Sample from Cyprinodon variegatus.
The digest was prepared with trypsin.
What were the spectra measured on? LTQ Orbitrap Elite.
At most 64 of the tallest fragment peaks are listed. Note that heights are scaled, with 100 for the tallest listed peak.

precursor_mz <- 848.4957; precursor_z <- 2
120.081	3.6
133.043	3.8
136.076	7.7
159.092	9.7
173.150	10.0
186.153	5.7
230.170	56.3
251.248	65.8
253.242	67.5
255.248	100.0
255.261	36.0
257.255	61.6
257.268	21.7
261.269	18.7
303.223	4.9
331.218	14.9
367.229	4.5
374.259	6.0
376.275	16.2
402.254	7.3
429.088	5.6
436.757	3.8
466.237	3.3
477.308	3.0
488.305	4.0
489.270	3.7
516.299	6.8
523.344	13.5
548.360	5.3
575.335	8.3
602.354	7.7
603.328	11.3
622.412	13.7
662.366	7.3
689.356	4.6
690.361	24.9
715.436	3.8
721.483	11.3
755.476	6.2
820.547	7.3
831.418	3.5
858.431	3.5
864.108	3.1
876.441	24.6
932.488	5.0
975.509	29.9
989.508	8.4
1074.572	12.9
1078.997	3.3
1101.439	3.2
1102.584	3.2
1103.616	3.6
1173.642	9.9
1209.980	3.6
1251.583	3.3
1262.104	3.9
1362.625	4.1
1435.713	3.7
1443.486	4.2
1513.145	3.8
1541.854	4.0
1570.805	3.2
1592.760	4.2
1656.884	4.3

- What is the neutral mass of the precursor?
  The calculation (m/z − 1.00728) × 2 returns 1694.977 Da.

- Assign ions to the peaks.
  120.081 = Imm-F; 159.092 = Imm-W; 230.170 = tag ion; 303.223 = a1; 331.218 = b1; 374.259 = a2; 376.275 = y1; 402.254 = b2; 488.305 = a3; 516.299 = b3; 523.344 = y2; 575.335 = a4; 603.328 = b4; 622.412 = y3; 662.366 = a5; 690.361 = b5; 721.483 = y4; 820.547 = y5; 858.431 = b6-H2O; 876.441 = b6; 975.509 = b7; 1074.572 = b8; 1173.642 = b9

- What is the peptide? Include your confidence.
  1) (tmt)-TANSSWVVVFK(tmt) (confidence 99%)